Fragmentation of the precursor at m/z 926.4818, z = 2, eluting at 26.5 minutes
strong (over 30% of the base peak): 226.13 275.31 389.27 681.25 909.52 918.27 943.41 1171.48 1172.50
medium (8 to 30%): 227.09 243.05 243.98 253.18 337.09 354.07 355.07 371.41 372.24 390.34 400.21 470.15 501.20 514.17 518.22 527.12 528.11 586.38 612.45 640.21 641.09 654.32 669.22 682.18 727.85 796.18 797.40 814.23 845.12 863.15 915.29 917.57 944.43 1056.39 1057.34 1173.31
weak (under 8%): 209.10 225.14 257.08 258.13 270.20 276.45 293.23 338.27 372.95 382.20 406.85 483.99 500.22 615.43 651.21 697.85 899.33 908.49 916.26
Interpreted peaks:
mz,ion
918.27,precursor-NH3^2
1171.48,b11
909.52,y7
389.27,y3
943.41,b9
275.31,y2
681.25,y5
518.22,y4
944.43,b9 13C
253.18,b2-NH3
372.24,y3-NH3
640.21,b6
797.40,b8-NH3
612.45,a6
501.20,y4-NH3
390.34,y3 13C
527.12,b5
917.57,precursor-H2O^2
814.23,b8
586.38,b11^2
1056.39,b10
470.15,b4
796.18,y6
257.08,y2-H2O
270.20,b2
382.20,b3-NH3
500.22,y4-H2O
Likeliest peptide: LREAGISSEIDYENKK (prob. 99%)
PTMs: none
Chemical formula: C79H130N22O29
Precursor error: +6.3 ppm
Matched intensity: 50%
Backbone bonds with an ion: 11 of 15
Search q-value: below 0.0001
Observed mass: 1850.949 Da

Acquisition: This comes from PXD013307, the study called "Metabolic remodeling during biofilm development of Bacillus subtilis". The sample under study is from Bacillus subtilis subsp. subtilis NCIB 3610 = ATCC 6051 = DSM 10. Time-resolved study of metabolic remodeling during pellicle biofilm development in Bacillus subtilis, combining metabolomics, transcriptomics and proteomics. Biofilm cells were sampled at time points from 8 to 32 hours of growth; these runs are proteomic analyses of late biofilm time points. Conditions of this sample: strain: NCIB 3610; material: pellicle biofilm cells; time: 32 h. Digest: trypsin. Spectra were acquired by HCD fragmentation. MS2 resolution: low (0.5 m/z tolerance).